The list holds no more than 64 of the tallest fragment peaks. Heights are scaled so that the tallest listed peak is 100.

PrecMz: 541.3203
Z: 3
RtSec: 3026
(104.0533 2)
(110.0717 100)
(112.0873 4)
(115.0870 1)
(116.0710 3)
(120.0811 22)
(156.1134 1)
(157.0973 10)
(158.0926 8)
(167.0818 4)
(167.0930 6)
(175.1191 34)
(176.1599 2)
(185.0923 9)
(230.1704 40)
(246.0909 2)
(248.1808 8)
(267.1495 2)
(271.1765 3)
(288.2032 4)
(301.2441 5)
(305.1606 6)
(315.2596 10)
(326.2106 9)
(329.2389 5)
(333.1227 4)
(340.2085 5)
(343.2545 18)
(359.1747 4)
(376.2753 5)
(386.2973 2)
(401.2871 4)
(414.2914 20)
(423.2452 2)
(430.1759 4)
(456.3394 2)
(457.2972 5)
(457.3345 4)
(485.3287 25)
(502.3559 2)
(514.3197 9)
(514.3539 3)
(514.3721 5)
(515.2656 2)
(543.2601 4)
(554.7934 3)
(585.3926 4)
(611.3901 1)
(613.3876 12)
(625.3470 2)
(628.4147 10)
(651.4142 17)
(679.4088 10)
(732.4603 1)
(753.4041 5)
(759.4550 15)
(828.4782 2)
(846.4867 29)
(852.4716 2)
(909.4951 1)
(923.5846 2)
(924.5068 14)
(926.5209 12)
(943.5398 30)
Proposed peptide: [+229.1629]-IAAGHPSMNLLLR (confident)
Modifications: a TMT 6/10/11-plex tag on the N-terminus
Molecular formula: C69[13C]4H125N20[15N]O18S
Theoretical neutral mass: 1620.9337 Da
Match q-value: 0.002
Species: Mus musculus
Observed mass: 1620.939 Da
Order not fixed by the main ion series: G4-H5
Peak labels:
110.0717  Imm-H
230.1704  whole tag
175.1191  y1
943.5398  y8
846.4867  y7
485.3287  b3
414.2914  b2
343.2545  b1
651.4142  a5
759.4550  y6
926.5209  y8-NH3
679.4088  b5
315.2596  a1
628.4147  y5
157.0973  int PS-CO
185.0923  int PS
158.0926  y1-NH3
340.2085  b5++
514.3721  y4
288.2032  y2
401.2871  y3
543.2601  int PSMNL
167.0818  int PS-H2O
430.1759  int PSMN
457.3345  a3
333.1227  int SMN
112.0873  Imm-R-NH3
359.1747  int MNL
554.7934  b9++
271.1765  y2-NH3
104.0533  Imm-M
246.0909  int MN
828.4782  y7-H2O
423.2452  b7-H2O++
386.2973  a2
611.3901  y5-NH3

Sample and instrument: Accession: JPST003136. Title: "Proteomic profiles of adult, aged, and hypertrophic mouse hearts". Species sampled: Mus musculus. Enzyme: trypsin. The spectra come from Q Exactive, and fragmentation was by HCD.